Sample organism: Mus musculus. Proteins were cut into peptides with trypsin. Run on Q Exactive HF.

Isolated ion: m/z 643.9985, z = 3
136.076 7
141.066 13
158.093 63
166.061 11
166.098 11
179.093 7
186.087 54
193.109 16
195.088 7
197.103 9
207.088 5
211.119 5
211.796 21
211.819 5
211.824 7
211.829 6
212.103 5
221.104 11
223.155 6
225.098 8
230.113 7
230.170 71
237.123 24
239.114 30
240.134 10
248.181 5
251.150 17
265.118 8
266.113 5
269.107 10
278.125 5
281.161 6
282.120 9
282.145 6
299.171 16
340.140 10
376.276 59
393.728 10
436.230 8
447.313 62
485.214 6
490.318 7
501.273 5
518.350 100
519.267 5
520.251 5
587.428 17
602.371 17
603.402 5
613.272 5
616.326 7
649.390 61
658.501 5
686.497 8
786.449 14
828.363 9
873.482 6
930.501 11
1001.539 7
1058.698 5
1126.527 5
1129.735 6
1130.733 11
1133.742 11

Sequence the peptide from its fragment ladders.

Precursor at m/z 643.9985 and 3+, hence neutral mass 1928.974 Da.

y series, reading in from the C-terminus, initial value water plus a proton (19.018):
y1 376.276: +357.258 = K(+229.16)
y2 447.313: +71.037 = A
y3 518.350: +71.037 = A
y4 649.390: +131.040 = M
y5 786.449: +137.059 = H
y6 873.482: +87.033 = S
y7 930.501: +57.019 = G
y8 1001.539: +71.038 = A
Last y ion to MH+: 928.44 = a stretch of undetermined residues

The b series is read from the N-terminus and starts from a proton (1.007):
b2 186.087: +185.080 = a gap that may be A + N, or G + Q (this step gives no order)
b3 299.171: +113.084 = L/I
b4 436.230: +137.059 = H

Between the cleavages of b 436.230 and y 1001.539, by the precursor mass: 493.22 = a stretch of undetermined residues

Combined: [185.080 Da]LH[493.22 Da]AGSHMAAK[TMT6plex]. These steps give only the mass of each gap. L = Leu or Ile.

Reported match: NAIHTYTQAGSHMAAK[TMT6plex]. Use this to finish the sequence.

The gap of 185.080 is NA, calculated 185.080.
The gap of 493.22 is TYTQ, calculated 493.217.
Total: 1928.973 Da calculated, 1928.974 Da from the precursor.

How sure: secure, 99%
Assignments: Imm-Y 136.076, a_2 158.093, b_2 186.087, SH-CO internal 197.103, SH-H2O internal 207.088, HT-CO internal 211.119, TQ-H2O internal 212.103, HT-H2O internal 221.104, IH-CO internal 223.155, SH internal 225.098, TQ internal 230.113, cleaved tag 230.170, TY-CO internal 237.123, HT internal 239.114, IH internal 251.150, TY internal 265.118, HM internal 269.107, b_3-H2O 281.161, GSH internal 282.120, b_3-NH3 282.145, b_3 299.171, y_1 376.276, y_5^2 393.728, b_4 436.230, y_2 447.313, y_8^2 501.273, y_3 518.350, b_5-H2O 519.267, b_5-NH3 520.251, y_4 649.390, y_5 786.449, y_6 873.482, y_7 930.501, y_8 1001.539, b_11-H2O 1126.527